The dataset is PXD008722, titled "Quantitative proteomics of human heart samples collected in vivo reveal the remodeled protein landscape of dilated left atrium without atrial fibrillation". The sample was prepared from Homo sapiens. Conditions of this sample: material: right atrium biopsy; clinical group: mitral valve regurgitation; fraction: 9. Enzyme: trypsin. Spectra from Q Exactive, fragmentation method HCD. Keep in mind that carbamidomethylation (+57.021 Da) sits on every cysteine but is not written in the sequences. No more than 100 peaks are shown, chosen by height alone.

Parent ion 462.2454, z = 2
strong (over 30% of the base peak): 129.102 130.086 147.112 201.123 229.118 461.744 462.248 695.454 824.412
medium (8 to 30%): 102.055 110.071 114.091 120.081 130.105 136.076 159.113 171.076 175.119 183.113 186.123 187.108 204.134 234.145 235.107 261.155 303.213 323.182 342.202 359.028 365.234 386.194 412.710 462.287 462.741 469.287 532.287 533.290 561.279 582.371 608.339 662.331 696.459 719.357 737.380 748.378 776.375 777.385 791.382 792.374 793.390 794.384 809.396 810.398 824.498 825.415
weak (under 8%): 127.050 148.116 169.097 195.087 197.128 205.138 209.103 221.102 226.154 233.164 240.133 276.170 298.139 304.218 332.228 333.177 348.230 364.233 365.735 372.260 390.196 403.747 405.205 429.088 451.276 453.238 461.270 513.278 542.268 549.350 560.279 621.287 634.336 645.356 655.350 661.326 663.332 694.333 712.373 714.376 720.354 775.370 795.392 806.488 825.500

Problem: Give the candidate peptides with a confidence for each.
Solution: VSEFKEGK
Conf.: firm
Alternative assignments: none close

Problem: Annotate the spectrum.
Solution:
| m/z | ion |
|---|---|
| 147.112 | y1 |
| 204.134 | y2 |
| 333.177 | y3 |
| 608.339 | y5 |
| 737.380 | y6 |
| 824.412 | y7 |
| 412.710 | y7 2+ |
| 187.108 | b2 |
| 129.102 | y1-H2O |
| 130.086 | y1-NH3 |
| 186.123 | y2-H2O |
| 169.097 | b2-H2O |
| 298.139 | b3-H2O |
| 159.113 | a2 |
| 453.238 | parent-H2O 2+ |
| 462.248 | parent 2+ |
| 102.055 | E immonium |
| 120.081 | F immonium |
| 130.105 | y1-H2O isotope |
| 148.116 | y1 isotope |
| 205.138 | y2 isotope |
| 825.415 | y7 isotope |

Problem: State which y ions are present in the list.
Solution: y1, y2, y3, y5, y6 and y7.

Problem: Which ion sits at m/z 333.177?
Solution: The signal at m/z 333.177 corresponds to y3, namely the last 3 residues (EGK), charge 1+.

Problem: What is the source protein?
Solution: Splicing factor 3A subunit 1 (SF3A1, Q15459), residues 98 to 105.

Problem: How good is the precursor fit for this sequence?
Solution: Since the calculated m/z is 462.2453, the error works out to +0.3 ppm.